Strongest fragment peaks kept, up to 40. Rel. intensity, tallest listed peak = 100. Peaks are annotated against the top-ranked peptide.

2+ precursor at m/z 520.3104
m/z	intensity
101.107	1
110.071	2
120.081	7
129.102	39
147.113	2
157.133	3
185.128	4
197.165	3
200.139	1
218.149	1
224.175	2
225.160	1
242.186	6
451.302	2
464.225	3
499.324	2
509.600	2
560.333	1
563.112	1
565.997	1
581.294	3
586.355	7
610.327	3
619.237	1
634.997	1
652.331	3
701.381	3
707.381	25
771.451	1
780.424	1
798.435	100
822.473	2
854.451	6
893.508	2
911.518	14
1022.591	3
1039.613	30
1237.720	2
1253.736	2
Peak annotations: y1 +K = 147.113; y2 +A = 218.149; y5 +PAL = 499.324; y6 +S = 586.355; y7 +D = 701.381; y8 +P = 798.435; y9 +L = 911.518; b2 +KL = 242.186; b8 = 822.473; b9 +A = 893.508; y1-H2O = 129.102; y2-H2O = 200.139; y8-H2O = 780.424; b2-H2O = 224.175; b2-NH3 = 225.160; a1 = 101.107; precursor = 1039.613; internal AL-CO = 157.133; internal AL = 185.128; internal PDSPAL = 581.294
Assignment: KLPDSPALAK
Chance of being right: 99%
Lower-ranked matches: none found
PTMs: none | Monoisotopic mass: 1038.6073 Da | Mass error: -1.1 ppm | Matched intensity: 76% | Cleavages seen: 7 of 9 | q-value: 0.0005 | Species: Homo sapiens | Order taken from the database: P6-L8

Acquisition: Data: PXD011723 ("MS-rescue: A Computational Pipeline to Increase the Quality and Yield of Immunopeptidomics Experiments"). The biological material was derived from Homo sapiens. Detergent lysis, W6/32 anti-HLA class I immunoprecipitation, acid elution, reversed-phase prefractionation pooled into two fractions (odd/even), nano-UPLC-MS/MS on Orbitrap Fusion Lumos, unspecific cleavage, label-free. Was there a digestion step? No, the peptides were measured without protease treatment. Analysis was carried out on Orbitrap Fusion Lumos.